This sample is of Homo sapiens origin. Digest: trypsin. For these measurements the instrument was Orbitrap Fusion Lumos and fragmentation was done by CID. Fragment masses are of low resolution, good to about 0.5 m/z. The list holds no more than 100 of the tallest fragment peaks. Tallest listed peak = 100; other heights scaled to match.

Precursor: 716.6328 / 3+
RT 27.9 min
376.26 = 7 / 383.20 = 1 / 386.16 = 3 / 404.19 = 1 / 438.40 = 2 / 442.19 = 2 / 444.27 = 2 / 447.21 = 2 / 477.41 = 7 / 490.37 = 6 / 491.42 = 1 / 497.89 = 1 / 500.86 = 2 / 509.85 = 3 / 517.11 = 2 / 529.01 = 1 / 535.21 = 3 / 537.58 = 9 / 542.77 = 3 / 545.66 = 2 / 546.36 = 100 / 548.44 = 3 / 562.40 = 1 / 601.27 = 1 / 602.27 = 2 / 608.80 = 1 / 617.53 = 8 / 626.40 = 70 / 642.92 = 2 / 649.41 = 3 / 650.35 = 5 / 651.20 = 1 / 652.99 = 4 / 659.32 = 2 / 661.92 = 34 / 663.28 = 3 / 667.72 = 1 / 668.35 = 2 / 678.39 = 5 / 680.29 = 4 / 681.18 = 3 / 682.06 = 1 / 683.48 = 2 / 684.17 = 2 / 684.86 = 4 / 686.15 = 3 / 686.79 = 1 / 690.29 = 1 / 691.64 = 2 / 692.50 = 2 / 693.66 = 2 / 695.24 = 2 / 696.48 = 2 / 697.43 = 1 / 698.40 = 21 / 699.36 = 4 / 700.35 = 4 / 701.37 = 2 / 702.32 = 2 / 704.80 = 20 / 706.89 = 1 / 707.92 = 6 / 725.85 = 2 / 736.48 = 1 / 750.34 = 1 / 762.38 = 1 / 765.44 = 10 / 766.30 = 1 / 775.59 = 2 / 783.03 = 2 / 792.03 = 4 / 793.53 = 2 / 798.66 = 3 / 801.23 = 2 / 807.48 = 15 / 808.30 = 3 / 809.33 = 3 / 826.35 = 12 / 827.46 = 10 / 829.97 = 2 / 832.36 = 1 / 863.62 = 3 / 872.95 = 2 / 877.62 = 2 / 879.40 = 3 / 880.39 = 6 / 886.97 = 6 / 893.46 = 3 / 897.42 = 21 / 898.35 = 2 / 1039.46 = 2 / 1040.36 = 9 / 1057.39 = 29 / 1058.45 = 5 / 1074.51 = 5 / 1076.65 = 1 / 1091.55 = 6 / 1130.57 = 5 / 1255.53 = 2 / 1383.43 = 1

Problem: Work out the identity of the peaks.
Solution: 386.16 (b3-H2O), 490.37 (y2), 491.42 (y2 iso1), 535.21 (b4), 537.58 (y7-H2O^2), 546.36 (y7^2), 626.40 (y8^2), 650.35 (y3), 651.20 (y3 iso1), 661.92 (y9^2), 680.29 (b5-H2O), 692.50 (b11^2), 698.40 (b5), 699.36 (b5 iso1), 765.44 (y4), 766.30 (y4 iso1), 807.48 (y11^2), 809.33 (b6-NH3), 826.35 (b6), 879.40 (b7-H2O), 886.97 (b14^2), 893.46 (y5), 897.42 (b7), 898.35 (b7 iso1), 1040.36 (b8-NH3), 1057.39 (b8), 1058.45 (b8 iso1), 1074.51 (y7-NH3), 1091.55 (y7)

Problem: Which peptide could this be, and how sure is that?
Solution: ENC[+57.0215]MYQAC[+57.0215]PTQDC[+57.0215]NK[+229.1629] [99%]